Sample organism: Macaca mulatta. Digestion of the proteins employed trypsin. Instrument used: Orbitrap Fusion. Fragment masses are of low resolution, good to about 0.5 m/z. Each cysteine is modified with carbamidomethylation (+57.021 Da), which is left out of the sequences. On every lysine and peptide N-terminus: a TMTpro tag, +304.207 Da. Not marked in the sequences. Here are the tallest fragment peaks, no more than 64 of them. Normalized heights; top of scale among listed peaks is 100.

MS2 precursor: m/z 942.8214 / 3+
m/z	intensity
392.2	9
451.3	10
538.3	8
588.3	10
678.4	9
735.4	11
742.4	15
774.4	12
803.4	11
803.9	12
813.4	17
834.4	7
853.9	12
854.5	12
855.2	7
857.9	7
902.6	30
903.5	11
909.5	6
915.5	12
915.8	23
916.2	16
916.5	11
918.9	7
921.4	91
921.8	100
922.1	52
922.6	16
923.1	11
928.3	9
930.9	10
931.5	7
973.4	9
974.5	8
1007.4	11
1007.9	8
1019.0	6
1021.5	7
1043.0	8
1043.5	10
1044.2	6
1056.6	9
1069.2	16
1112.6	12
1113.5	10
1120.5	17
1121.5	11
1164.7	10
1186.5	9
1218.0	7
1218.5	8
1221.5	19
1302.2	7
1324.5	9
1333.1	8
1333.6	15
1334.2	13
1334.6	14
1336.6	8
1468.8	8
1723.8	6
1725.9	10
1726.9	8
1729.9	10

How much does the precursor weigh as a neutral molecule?
M = (m/z − 1.00728) × 3 = 2825.442 Da.

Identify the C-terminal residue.
Lysine [K].

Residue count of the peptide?
20 residues.

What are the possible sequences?
SPVGEQPILNEHTFCAGM(ox)SK
Confidence: 99%
Could also be: -

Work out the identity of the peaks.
[(451.3, "y1"), (538.3, "y2"), (742.4, "y4"), (813.4, "y5"), (973.4, "y6"), (1120.5, "y7"), (1221.5, "y8"), (857.9, "y12++"), (1218.5, "y19++"), (392.2, "b1"), (588.3, "b3"), (774.4, "b5"), (902.6, "b6"), (1112.6, "b8"), (1468.8, "b11"), (803.9, "b12++"), (853.9, "b13++"), (1007.4, "b15++"), (1043.5, "b16++"), (735.4, "b11++ or y10-H2O++"), (903.5, "b6 13C"), (1113.5, "b8 13C"), (1121.5, "y7 13C")]

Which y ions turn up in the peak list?
y1, y2, y4, y5, y6, y7, y8, y12 and y19.